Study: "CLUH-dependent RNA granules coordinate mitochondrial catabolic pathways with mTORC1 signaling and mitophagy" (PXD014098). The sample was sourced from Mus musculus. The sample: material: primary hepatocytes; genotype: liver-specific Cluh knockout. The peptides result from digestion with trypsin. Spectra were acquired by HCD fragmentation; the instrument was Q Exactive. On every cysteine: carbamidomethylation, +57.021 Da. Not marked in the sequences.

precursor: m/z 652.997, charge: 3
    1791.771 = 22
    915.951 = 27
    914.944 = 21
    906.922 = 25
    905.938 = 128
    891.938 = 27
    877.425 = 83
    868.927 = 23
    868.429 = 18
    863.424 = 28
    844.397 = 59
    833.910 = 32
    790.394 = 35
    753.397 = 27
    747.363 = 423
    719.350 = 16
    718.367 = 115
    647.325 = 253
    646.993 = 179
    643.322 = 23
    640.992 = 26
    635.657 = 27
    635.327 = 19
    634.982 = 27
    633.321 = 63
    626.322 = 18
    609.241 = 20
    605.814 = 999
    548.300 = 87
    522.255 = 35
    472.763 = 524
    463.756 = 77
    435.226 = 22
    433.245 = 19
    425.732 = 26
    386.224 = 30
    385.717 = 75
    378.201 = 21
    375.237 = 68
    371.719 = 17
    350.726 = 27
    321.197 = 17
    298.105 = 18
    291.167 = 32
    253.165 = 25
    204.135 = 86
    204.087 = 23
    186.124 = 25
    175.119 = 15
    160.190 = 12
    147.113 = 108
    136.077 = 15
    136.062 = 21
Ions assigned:
- y1, 147.11
- y2-H2O, 186.12
- y2, 204.14
- b2-NH3, 253.17
- y3, 291.17
- b6++, 321.20
- y4, 378.20
- b7++, 385.72
- b8-NH3++, 425.73
- y6, 522.26
- b10++, 548.30
- b11++, 605.81
- p-H2O+++, 646.99
- p-NH3+++, 647.33
- b13++, 718.37
- y8, 747.36
- b7-NH3, 753.40
- b15++, 790.39
- b16++, 833.91
- y17++, 844.40
- b17-H2O++, 868.43
- b17-H2O++ iso1, 868.93
- b17++, 877.43
- b18++, 905.94
Top hit: IRAGSREPVEDPQSGSSGK, firm, 99%
Modifications: none
Calculated mass: 1955.9661 Da
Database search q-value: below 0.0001
Protein match: Leucine-rich repeat flightless-interacting protein 1 (Lrrfip1, Q3UZ39)
Location: 610-628
Organism: Mus musculus
Precursor neutral mass: 1955.969 Da
Residues the ladder does not order: I1-R2, A3-R6, P8-E10, P12-Q13, S14-G15